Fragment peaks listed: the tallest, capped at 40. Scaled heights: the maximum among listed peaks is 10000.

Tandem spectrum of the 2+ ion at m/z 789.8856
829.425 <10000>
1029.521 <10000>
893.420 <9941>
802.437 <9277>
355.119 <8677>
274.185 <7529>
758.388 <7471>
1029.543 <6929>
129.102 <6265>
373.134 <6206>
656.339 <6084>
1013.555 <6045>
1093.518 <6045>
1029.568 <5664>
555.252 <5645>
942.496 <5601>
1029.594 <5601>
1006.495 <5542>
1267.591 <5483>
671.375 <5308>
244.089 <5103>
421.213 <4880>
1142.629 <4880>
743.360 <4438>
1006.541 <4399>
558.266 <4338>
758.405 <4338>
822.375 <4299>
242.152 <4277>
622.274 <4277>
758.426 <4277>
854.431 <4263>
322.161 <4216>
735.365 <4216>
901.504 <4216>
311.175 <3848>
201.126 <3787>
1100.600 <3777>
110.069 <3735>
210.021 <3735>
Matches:
1. EDQLSLASIHYM[Oxidation]R 90%
PTMs: oxidation on M12; Formula: C67H107N19O23S; Matched intensity: 36%; Backbone bonds with an ion: 6 of 12; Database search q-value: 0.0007; From protein: Intraflagellar transport protein 56 (Ift56, Q8BS45); Location: 152-164; Species: Mus musculus; Neutral mass: 1577.757 Da
Interpreted peaks:
imm(H): 110.069
b3-18: 355.119
b3: 373.134
b5-18: 555.252
y4: 622.274
y5: 735.365
y6-64: 758.388
y6: 822.375
y7-64: 829.425
y7: 893.420
y8: 1006.495
y9-64: 1029.543
y10-64: 1142.629

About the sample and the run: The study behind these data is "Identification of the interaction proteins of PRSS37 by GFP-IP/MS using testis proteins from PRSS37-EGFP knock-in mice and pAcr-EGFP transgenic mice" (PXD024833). The sample originates from Mus musculus. The study seeks interaction partners of the testis serine protease PRSS37. GFP immunoprecipitations from testis lysates of PRSS37-EGFP knock-in heterozygous mice (three) were compared with those from pAcr-EGFP transgenic mice (three), which served as negative controls for nonspecific binding to anti-GFP beads. The sample: material: testis; genotype: pAcr-EGFP transgenic; extract: anti-GFP immunoprecipitation. Enzyme used for proteolysis: trypsin. Data acquired on TripleTOF 5600.